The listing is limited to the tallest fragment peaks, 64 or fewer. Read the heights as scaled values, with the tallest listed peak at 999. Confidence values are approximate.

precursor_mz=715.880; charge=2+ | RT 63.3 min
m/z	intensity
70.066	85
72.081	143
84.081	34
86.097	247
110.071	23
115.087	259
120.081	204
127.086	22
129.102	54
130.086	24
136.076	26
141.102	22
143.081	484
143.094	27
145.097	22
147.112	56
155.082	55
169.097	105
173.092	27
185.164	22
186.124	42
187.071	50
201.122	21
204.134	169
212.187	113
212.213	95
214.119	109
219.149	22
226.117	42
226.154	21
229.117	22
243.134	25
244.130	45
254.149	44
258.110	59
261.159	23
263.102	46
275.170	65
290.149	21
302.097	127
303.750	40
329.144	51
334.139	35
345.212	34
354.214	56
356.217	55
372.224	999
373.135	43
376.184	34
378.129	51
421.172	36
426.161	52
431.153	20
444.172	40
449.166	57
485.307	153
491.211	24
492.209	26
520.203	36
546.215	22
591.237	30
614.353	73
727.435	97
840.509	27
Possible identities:
#1 AAADDFILEIPAGK 99%
Formula: C65H103N15O21; Monoisotopic mass: 1429.7453 Da; Cleavages seen: 12 of 13; Protein match: NUDIX family (MutT) (R53137_KAKDMLNK_00563, A0ABN9YP03); Observed mass: 1429.745 Da; Residues the ladder does not order: none
Assignments:
m/z 372.224: y4
m/z 143.081: b2
m/z 115.087: a2
m/z 86.097: immonium L/I
m/z 120.081: immonium F
m/z 204.134: y2
m/z 485.307: y5
m/z 302.097: int. ADD
m/z 214.119: b3
m/z 169.097: int. PA
m/z 727.435: y7
m/z 70.066: immonium P
m/z 614.353: y6
m/z 275.170: y3
m/z 258.110: int. AAD
m/z 449.166: int. ADDF
m/z 147.112: y1
m/z 354.214: y4-H2O
m/z 356.217: int. ILE
m/z 129.102: y1-H2O
m/z 426.161: b5-H2O
m/z 329.144: b4
m/z 378.129: int. DDF
m/z 187.071: int. AD
m/z 263.102: int. DF
m/z 373.135: int. AADD
m/z 226.117: int. PAG
m/z 186.124: a3
m/z 444.172: b5
m/z 376.184: int. DFI
m/z 84.081: immonium K-NH3
m/z 591.237: b6
m/z 840.509: y8
m/z 243.134: int. LE
m/z 491.211: int. DDFI
m/z 130.086: y1-NH3
m/z 261.159: int. FI
m/z 141.102: int. PA-CO

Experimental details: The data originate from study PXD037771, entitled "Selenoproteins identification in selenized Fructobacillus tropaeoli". The origin of the sample is Fructobacillus tropaeoli. Conditions of this sample: strain: CRL 2034; material: cell-free extract; medium: MRSf; time: 24 h growth; extract: size-exclusion chromatography selenium peak fraction, trypsin digest. Enzyme used for proteolysis: trypsin. The fragmentation method was HCD, and the measurements were made on Q Exactive HF.